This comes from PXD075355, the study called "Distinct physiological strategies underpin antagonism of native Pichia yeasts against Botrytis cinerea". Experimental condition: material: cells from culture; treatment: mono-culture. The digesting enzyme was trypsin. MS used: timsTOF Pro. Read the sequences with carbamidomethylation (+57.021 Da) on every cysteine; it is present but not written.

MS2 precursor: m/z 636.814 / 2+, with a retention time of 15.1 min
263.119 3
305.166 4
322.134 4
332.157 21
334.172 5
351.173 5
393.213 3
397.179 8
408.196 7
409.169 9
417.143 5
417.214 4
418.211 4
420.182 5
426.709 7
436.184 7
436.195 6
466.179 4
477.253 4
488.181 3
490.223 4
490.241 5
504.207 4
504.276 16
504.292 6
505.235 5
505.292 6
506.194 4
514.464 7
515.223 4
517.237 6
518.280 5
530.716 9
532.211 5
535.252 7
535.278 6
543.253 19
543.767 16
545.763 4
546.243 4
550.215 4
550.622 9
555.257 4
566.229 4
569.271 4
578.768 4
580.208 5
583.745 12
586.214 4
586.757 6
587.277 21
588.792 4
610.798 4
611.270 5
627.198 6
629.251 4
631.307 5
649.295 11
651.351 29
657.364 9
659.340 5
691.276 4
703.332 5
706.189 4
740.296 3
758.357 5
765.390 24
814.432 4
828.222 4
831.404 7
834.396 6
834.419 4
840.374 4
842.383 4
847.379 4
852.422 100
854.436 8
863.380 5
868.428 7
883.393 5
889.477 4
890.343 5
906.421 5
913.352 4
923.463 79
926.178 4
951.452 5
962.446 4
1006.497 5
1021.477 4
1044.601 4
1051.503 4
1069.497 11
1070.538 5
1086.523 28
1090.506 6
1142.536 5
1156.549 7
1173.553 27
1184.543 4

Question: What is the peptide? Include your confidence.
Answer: VSYASNFSNVGK, high, 99%

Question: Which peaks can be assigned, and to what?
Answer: 332.157 -> b3-H2O | 409.169 -> internal SYAS | 426.709 -> y8++ | 436.184 -> internal YASN | 490.223 -> b5-H2O | 504.276 -> y5 | 535.252 -> y10-NH3++ | 543.767 -> y10++ | 578.768 -> y11-NH3++ | 587.277 -> y11++ | 651.351 -> y6 | 765.390 -> y7 | 834.419 -> y8-H2O | 852.422 -> y8 | 906.421 -> y9-NH3 | 923.463 -> y9 | 1051.503 -> b10-H2O | 1069.497 -> b10 | 1086.523 -> y10 | 1156.549 -> y11-NH3 | 1173.553 -> y11